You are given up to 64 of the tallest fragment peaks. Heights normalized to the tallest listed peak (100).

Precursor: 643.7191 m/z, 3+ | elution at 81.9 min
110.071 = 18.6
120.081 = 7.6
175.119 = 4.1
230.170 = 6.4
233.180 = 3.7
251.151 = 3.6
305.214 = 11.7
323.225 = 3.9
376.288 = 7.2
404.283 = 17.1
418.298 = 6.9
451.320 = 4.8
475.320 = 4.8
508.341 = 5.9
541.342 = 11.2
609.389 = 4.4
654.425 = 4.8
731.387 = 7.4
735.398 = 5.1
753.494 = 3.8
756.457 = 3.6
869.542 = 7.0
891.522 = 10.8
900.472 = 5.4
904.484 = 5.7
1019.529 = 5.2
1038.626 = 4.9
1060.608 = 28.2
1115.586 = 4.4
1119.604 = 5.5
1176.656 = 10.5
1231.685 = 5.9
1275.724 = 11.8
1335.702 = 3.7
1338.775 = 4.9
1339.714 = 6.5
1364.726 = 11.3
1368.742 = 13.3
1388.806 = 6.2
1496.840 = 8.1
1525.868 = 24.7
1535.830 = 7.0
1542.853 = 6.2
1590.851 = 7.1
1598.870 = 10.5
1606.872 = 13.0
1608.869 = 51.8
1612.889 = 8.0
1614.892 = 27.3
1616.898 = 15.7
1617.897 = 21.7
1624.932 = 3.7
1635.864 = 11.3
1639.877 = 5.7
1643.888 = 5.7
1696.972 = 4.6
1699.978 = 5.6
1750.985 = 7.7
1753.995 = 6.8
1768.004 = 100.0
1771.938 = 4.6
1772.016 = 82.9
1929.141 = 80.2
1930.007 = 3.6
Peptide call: (+304.21)-VHLVGIDIFTGK(+304.21) and a sodium ion in place of a proton (+21.982 Da), position not fixed by the fragments, probable
Measured neutral mass: 1928.135 Da
Peak labels:
- precursor, 1929.141
- b7, 1060.608
- y11, 1525.868
- immonium H, 110.071
- b1, 404.283
- y9, 1275.724
- intact tag, 305.214
- b2, 541.342
- y8, 1176.656
- immonium F, 120.081
- a1, 376.288
- y5, 869.542
- y10, 1388.806
- y2, 508.341
- y1, 451.320
- b3, 654.425
- y3, 609.389
- b4, 753.494
- y4, 756.457

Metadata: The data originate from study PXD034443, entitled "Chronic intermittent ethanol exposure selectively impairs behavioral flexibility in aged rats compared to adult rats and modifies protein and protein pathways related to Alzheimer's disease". The sample derives from Rattus norvegicus. Conditions of this sample: material: hippocampus; time: aged (70 weeks old at start); tmt mix: ethanol gavage and water gavage rats; fraction: 20. The proteins underwent trypsin digestion. Instrument used: Q Exactive HF.